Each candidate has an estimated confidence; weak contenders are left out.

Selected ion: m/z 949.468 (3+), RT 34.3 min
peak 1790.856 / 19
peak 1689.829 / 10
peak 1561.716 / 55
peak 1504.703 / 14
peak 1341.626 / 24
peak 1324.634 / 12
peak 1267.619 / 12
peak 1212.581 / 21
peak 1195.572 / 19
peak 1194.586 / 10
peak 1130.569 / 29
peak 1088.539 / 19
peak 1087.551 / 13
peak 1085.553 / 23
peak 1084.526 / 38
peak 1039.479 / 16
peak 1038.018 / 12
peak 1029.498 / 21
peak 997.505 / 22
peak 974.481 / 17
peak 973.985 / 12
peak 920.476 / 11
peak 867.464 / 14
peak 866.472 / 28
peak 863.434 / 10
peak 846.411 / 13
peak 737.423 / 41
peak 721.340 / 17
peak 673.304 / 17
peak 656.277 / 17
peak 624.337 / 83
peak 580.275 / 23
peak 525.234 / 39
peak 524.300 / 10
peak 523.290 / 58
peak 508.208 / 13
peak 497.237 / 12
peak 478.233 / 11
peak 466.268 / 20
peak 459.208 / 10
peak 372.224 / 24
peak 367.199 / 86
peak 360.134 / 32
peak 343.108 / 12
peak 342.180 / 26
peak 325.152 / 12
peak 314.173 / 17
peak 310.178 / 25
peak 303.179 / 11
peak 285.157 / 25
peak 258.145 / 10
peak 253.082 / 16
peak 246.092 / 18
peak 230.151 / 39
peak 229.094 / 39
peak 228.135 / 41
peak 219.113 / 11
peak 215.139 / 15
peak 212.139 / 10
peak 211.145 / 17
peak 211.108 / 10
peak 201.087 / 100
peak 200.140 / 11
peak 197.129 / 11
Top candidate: AELNNMVQGVTKGYEQSMEITGVGYK
Probability correct: 99%
Theoretical neutral mass: 2845.3626 Da
Cleavages seen: 20 of 25
Taxon: Nitrospira moscoviensis
Measured neutral mass: 2845.382 Da
Peak annotations: 197.129: int. IT-H2O, 200.140: int. LN-CO, 201.087: b2, 212.139: int. TK-H2O, 215.139: int. IT, 228.135: int. LN, 229.094: int. NN, 230.151: int. TK, 246.092: int. NM, 258.145: int. GVT, 285.157: int. VQG, 310.178: y2, 314.173: b3, 342.180: int. LNN, 360.134: int. NNM, 367.199: y3, 466.268: y4, 478.233: int. KGYE, 508.208: int. YEQS, 523.290: y5, 525.234: b5-NH3, 624.337: y6, 656.277: b6-NH3, 673.304: b6, 737.423: y7, 866.472: y8, 973.985: y18 2+, 974.481: y18 2+ iso1, 997.505: y9, 1029.498: y19-NH3 2+, 1038.018: y19 2+, 1039.479: b10-NH3, 1084.526: y10, 1087.551: y20 2+, 1194.586: y11-H2O, 1195.572: y11-NH3, 1212.581: y11, 1324.634: y12-NH3, 1341.626: y12, 1504.703: y13, 1561.716: y14, 1689.829: y15, 1790.856: y16

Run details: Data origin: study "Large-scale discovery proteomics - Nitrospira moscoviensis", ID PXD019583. The sample analysed here came from Nitrospira moscoviensis. The sample: strain: M-1; genome: NZ_CP011801.1; material: cells; medium: NOB mineral salts medium with nitrite; setting: membrane bioreactor, steady state; extract: membrane protein fraction (DDM solubilised). Peptides were generated by digestion with trypsin. Measurements were performed with Q Exactive as the instrument.